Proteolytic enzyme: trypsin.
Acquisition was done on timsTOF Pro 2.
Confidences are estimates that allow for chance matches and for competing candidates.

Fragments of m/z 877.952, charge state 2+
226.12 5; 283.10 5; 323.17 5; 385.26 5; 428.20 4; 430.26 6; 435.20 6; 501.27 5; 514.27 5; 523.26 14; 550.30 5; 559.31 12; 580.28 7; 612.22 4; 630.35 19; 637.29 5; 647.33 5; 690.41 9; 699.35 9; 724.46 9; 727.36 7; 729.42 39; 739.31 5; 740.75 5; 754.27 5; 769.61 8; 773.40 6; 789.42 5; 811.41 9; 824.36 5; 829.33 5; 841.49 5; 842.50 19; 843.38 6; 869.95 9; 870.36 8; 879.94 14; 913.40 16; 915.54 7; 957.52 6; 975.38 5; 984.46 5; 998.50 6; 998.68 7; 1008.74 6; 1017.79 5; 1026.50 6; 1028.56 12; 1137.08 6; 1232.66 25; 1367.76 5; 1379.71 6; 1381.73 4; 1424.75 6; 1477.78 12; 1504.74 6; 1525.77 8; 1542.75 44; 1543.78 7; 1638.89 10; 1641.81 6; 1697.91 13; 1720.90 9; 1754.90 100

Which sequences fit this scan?
LVYM[Oxidation]GFDALVAEAALR
How sure: confident, 99%

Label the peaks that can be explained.
- b4, 523.26
- y5, 559.31
- b5, 580.28
- y6, 630.35
- a6, 699.35
- b6, 727.36
- y7, 729.42
- b7-18, 824.36
- y8, 842.50
- b8, 913.40
- a9, 998.50
- b9, 1026.50
- y10, 1028.56
- y12, 1232.66
- y13, 1379.71
- y14, 1542.75
- y15, 1641.81
- parent, 1754.90

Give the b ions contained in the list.
b4, b5, b6, b8 and b9.

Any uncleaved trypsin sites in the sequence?
No, none.

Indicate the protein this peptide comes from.
NEDD8 ultimate buster 1 (NUB1, Q9Y5A7), residues 498 to 513.